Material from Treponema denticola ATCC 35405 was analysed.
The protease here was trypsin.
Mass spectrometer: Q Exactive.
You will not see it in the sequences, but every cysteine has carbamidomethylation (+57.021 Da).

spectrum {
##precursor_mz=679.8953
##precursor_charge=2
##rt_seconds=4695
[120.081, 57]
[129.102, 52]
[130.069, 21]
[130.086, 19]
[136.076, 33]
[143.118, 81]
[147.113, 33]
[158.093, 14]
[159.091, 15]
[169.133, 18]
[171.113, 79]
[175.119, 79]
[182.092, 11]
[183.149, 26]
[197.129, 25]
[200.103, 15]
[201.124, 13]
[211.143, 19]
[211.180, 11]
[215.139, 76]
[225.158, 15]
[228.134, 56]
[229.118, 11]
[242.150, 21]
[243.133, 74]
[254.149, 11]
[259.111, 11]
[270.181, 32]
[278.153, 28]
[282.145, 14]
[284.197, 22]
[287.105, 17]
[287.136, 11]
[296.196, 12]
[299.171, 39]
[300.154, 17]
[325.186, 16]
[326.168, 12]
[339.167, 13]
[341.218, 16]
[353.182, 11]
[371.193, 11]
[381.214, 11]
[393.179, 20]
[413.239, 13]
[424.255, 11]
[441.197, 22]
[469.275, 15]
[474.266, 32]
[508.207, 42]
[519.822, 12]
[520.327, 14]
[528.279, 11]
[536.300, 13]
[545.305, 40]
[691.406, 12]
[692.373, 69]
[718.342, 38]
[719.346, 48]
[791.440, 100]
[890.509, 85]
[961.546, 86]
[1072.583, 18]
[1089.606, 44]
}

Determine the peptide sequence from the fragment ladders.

The precursor sits at m/z 679.8953 with charge 2+, so the neutral mass is 1357.776 Da.

y-ion series, C-terminus onward, starting at 19.018 (water plus a proton):
y1 175.119: +156.101 = R
y(n) 474.266: +299.147 = a gap (could be L/I + W, in either order)
y(n) 545.305: +71.039 = A
y(n) 692.373: +147.068 = F
y(n) 791.440: +99.067 = V
y(n) 890.509: +99.069 = V
y(n) 961.546: +71.037 = A
y(n) 1089.606: +128.060 = Q
Whole peptide (MH+) minus the last y ion: 269.18 = a gap (could be L/I + R, in either order)

From the N-terminus, the b series, with one proton (1.007) as its origin:
b2 171.113: +170.106 = a gap (could be A + V, or G + L/I, in either order)
b3 270.181: +99.068 = V
b5 469.275: +199.094 = a gap (could be A + Q, in either order)

Result: (170.106 Da)VQAVVFA(299.147 Da)R, incomplete where a mass is shown.

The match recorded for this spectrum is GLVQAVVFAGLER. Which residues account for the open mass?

170.106 = GL (calculated 170.106)
299.147 = GLE (calculated 299.148)
Calculated mass 1357.772 Da; observed 1357.776 Da.

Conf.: high, 99%
Peak assignments: 120.081 = immonium F | 143.118 = a2 | 158.093 = y1-NH3 | 171.113 = b2 | 175.119 = y1 | 200.103 = int QA | 215.139 = int LE-CO | 228.134 = int VQ | 242.150 = int AGL | 243.133 = int LE | 270.181 = b3 | 282.145 = int GLE-H2O | 287.136 = y2-NH3 | 299.171 = int VQA | 300.154 = int GLE | 341.218 = int LVQ | 371.193 = int AGLE | 381.214 = b4-NH3 | 469.275 = b5 | 474.266 = y4 | 528.279 = y5-NH3 | 536.300 = y10-H2O²⁺ | 545.305 = y5 | 692.373 = y6 | 791.440 = y7 | 890.509 = y8 | 961.546 = y9 | 1072.583 = y10-NH3 | 1089.606 = y10